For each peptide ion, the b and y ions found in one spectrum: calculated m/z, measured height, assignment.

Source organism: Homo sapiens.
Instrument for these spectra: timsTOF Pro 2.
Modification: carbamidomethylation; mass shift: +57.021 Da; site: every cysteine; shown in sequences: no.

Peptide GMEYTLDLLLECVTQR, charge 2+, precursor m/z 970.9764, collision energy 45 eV
404.225;0.45 = y3 | 503.294;0.20 = y4 | 663.324;0.91 = y5 | 810.334;0.91 = b7 | 905.451;1.00 = y7 | 1018.535;0.20 = y8 | 1359.730;0.20 = y11

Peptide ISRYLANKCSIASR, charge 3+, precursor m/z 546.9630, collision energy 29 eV
333.188;0.11 = y3 | 357.224;0.67 = b3 | 411.219;0.57 = y7++ | 446.272;0.22 = y4 | 533.304;0.48 = y5 | 553.792;0.40 = b9++ | 597.308;0.62 = b10++ | 633.372;0.30 = b5 | 693.335;1.00 = y6 | 704.409;0.44 = b6 |
763.399;0.27 = y13++ | 821.430;0.29 = y7

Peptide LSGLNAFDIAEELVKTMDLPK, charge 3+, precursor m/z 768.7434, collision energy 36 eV
258.145;0.90 = b3 | 357.250;0.32 = y3 | 371.229;0.26 = b4 | 485.272;0.65 = b5 | 556.309;0.25 = b6 | 704.365;0.25 = y6 | 743.913;0.39 = y13++ | 818.404;0.28 = b8 | 874.961;0.75 = y15++ | 967.501;1.00 = y17++ |
974.490;0.30 = b18++ | 1044.612;0.30 = y9 | 1052.553;0.31 = y19++ | 1096.069;0.55 = y20++ | 1173.655;0.61 = y10 | 1302.697;0.12 = y11 | 1373.734;0.56 = y12

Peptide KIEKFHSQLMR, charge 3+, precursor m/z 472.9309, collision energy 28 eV
386.200;0.31 = y6++ | 419.243;0.14 = y3 | 435.745;0.39 = b7++ | 459.734;0.14 = y7++ | 499.775;0.15 = b8++ | 523.782;0.12 = y8++ | 547.302;0.75 = y4 | 588.303;0.27 = y9++ | 634.334;1.00 = y5 | 644.845;0.29 = y10++ |
646.392;0.12 = b5 | 771.393;0.30 = y6 | 918.461;0.38 = y7 | 1046.556;0.28 = y8 | 1111.626;0.27 = b9 | 1175.599;0.06 = y9

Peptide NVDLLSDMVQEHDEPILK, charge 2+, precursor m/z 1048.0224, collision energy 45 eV
260.197;0.52 = y2 | 329.146;0.41 = b3 | 442.230;0.62 = b4 | 470.334;1.00 = y4 | 555.314;0.78 = b5 | 599.376;0.19 = y5 | 642.346;0.41 = b6 | 714.403;0.45 = y6 | 757.373;0.81 = b7 | 888.413;0.17 = b8 |
987.482;0.19 = b9 | 1108.563;0.36 = y9 | 1207.632;0.38 = y10 | 1338.672;0.78 = y11 | 1453.699;0.36 = y12 | 1540.731;0.17 = y13 | 1625.711;0.17 = b14 | 1653.815;0.21 = y14

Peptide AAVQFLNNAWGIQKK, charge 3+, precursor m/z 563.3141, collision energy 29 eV
242.150;0.66 = b3 | 275.208;0.57 = y2 | 370.208;0.12 = b4 | 403.266;0.61 = y3 | 516.350;0.26 = y4 | 517.277;0.26 = b5 | 529.791;0.44 = y9++ | 573.372;0.66 = y5 | 586.333;0.50 = y10++ | 659.867;1.00 = y11++ |
723.896;0.44 = y12++ | 759.451;0.41 = y6 | 808.949;0.26 = y14++ | 830.488;0.67 = y7 | 944.531;0.52 = y8 | 1058.574;0.31 = y9 | 1115.563;0.49 = b10 | 1171.658;0.16 = y10 | 1285.669;0.14 = b12 | 1318.727;0.35 = y11

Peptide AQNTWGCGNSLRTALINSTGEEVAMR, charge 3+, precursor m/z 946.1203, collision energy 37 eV
415.194;0.34 = b4 | 601.273;0.90 = b5 | 605.308;0.23 = y5 | 658.294;0.16 = b6 | 759.349;0.16 = b14++ | 815.891;0.75 = b15++ | 929.455;0.18 = b17++ | 1023.495;0.48 = b19++ | 1093.494;0.61 = y10 | 1118.544;0.43 = y21++ |
1211.584;0.23 = y22++ | 1262.108;1.00 = y23++ | 1319.129;0.18 = y24++ | 1319.662;0.36 = y12 | 1517.691;0.48 = b14

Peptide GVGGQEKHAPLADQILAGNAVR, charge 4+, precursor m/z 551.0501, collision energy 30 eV
274.187;0.20 = y2 | 397.201;0.40 = b8++ | 459.267;0.09 = y4 | 516.289;1.00 = y5 | 528.241;0.21 = b6 | 537.788;0.09 = b11++ | 573.307;0.36 = b12++ | 587.326;0.78 = y6 | 694.849;0.17 = b14++ | 700.410;0.59 = y7 |
751.392;0.10 = b15++ | 843.452;0.17 = b17++ | 961.485;0.11 = b10

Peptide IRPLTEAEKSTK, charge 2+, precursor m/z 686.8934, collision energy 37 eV
335.193;0.30 = y3 | 463.287;0.93 = y4 | 480.329;0.22 = b4 | 781.457;1.00 = b7 | 910.499;0.22 = b8 | 1038.594;0.46 = b9 | 1103.594;0.24 = y10 | 1125.626;0.50 = b10

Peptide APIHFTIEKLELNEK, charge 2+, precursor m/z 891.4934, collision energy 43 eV
390.198;0.93 = y3 | 419.240;0.54 = b4 | 503.282;0.83 = y4 | 566.309;0.78 = b5 | 632.325;0.67 = y5 | 667.356;1.00 = b6 | 745.409;0.76 = y6 | 780.440;0.28 = b7 | 873.504;0.93 = y7 | 909.483;0.28 = b8 |
1002.547;0.89 = y8 | 1037.578;0.85 = b9 | 1115.631;0.22 = y9 | 1150.662;0.67 = b10 | 1216.678;0.63 = y10 | 1279.704;0.22 = b11 | 1363.747;0.57 = y11 | 1392.789;0.52 = b12 | 1500.806;0.78 = y12 | 1613.890;0.59 = y13

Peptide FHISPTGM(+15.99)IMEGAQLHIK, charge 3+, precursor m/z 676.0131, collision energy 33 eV
285.135;0.85 = b2 | 342.179;0.14 = b6++ | 370.690;0.53 = b7++ | 397.256;0.15 = y3 | 398.219;1.00 = b3 | 444.208;0.62 = b8++ | 448.253;0.14 = y8++ | 485.251;0.15 = b4 | 500.750;0.45 = b9++ | 510.340;0.62 = y4 |
513.774;0.14 = y9++ | 566.270;0.39 = b10++ | 582.303;0.70 = b5 | 630.791;0.15 = b11++ | 638.398;0.51 = y5 | 683.351;0.14 = b6 | 709.436;0.28 = y6 | 740.373;0.99 = b7 | 766.457;0.89 = y7 | 771.394;0.66 = y14++ |
814.910;0.51 = y15++ | 871.452;0.59 = y16++ | 887.408;0.49 = b8 | 895.500;0.50 = y8 | 1000.492;0.81 = b9 | 1026.540;0.68 = y9

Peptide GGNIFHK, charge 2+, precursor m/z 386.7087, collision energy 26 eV
284.172;0.75 = y2 | 431.240;0.36 = y3 | 544.324;0.58 = y4 | 658.367;0.78 = y5 | 715.389;1.00 = y6

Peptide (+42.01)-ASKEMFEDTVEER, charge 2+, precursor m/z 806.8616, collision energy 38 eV
304.162;0.57 = y2 | 329.182;0.38 = b3 | 433.204;0.38 = y3 | 458.225;0.29 = b4 | 532.273;0.14 = y4 | 589.265;0.38 = b5 | 633.320;0.48 = y5 | 736.333;0.28 = b6 | 748.347;1.00 = y6 | 865.376;0.23 = b7 |
877.390;0.28 = y7 | 980.403;0.15 = b8 | 1024.458;0.36 = y8 | 1155.499;0.58 = y9 | 1180.519;0.19 = b10 | 1284.541;0.23 = y10 | 1309.562;0.07 = b11 | 1412.636;0.17 = y11 | 1438.604;0.15 = b12